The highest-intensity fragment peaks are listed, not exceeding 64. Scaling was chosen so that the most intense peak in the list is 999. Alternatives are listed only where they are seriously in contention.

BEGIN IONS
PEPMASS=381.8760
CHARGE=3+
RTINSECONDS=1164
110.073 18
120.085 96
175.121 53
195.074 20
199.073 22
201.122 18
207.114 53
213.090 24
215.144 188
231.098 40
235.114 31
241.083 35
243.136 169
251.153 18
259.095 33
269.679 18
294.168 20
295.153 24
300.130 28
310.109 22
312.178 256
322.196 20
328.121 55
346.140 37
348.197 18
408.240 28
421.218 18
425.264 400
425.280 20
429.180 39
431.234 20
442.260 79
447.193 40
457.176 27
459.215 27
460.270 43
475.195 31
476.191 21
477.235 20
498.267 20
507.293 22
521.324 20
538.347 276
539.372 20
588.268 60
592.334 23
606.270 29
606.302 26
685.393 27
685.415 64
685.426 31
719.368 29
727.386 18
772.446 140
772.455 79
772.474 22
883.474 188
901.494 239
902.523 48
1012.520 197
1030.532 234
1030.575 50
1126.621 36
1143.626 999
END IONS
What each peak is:
* 1143.626 = p
* 425.264 = y3
* 538.347 = y4
* 312.178 = y2
* 901.494 = y7
* 1030.532 = y8
* 1012.520 = y8-H2O
* 883.474 = y7-H2O
* 243.136 = b2
* 772.446 = y6
* 685.415 = y5
* 588.268 = b5-H2O
* 175.121 = y1
* 231.098 = internal-EE-CO
* 241.083 = internal-EE-H2O
* 259.095 = internal-EE
* 719.368 = b6
* 606.270 = b5
* 408.240 = y3-NH3
* 459.215 = b4
* 295.153 = y2-NH3
* 294.168 = y2-H2O
* 477.235 = internal-ESFL
* 521.324 = y4-NH3
* 110.073 = imm(H)
* 251.153 = internal-LH
* 269.679 = y4++
Candidates, best first:
1. LEESFLLHR	0.99
Mods: none; Formula: C52H82N14O15; Theoretical neutral mass: 1142.6084 Da; Bond coverage: 8 of 8; Residues whose order the peaks leave open: none

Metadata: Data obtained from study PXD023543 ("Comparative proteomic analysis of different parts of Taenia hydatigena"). Species sampled: Taenia hydatigena. The proteins had been digested by trypsin. The spectra were recorded on TripleTOF 5600.